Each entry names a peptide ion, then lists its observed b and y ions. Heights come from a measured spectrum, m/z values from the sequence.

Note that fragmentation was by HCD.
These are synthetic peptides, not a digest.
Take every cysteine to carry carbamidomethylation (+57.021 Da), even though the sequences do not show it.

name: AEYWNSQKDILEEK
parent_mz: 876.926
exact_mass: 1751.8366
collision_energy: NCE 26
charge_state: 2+
mz: [147.113, 201.087, 276.155, 364.150, 405.198, 518.282, 631.366, 695.354, 746.393, 776.886, 841.407, 1089.579, 1122.485, 1203.622, 1235.569, 1348.653, 1389.701, 1477.696]
intensity: [190, 160, 460, 290, 240, 310, 180, 430, 180, 1000, 150, 340, 240, 320, 290, 210, 180, 210]
assignment: ["y1", "b2", "y2", "b3", "y3", "y4", "y5", "y11++", "y6", "y12++", "y13++", "y9", "b9", "y10", "b10", "b11", "y11", "b12"]

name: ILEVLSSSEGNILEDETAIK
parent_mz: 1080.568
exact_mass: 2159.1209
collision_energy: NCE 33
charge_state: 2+
mz: [147.113, 227.175, 260.197, 331.234, 356.218, 432.282, 455.286, 561.324, 568.370, 655.403, 676.351, 805.394, 918.478, 1031.562, 1129.573, 1145.605, 1202.626, 1242.658, 1331.669, 1418.701, 1505.733, 1592.765, 1705.849]
intensity: [100, 720, 110, 100, 1000, 160, 540, 190, 80, 30, 260, 290, 410, 130, 10, 80, 340, 30, 150, 220, 200, 240, 80]
assignment: ["y1", "b2", "y2", "y3", "b3", "y4", "b4", "y5", "b5", "b6", "y6", "y7", "y8", "y9", "b11", "y10", "y11", "b12", "y12", "y13", "y14", "y15", "y16"]

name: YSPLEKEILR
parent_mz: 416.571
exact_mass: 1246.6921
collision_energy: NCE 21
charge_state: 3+
mz: [175.119, 251.103, 288.203, 394.237, 401.287, 450.779, 499.306, 530.330, 542.822, 658.425, 787.467]
intensity: [10, 140, 10, 10, 20, 40, 1000, 30, 300, 10, 30]
assignment: ["y1", "b2", "y2", "y6++", "y3", "y7++", "y8++", "y4", "y9++", "y5", "y6"]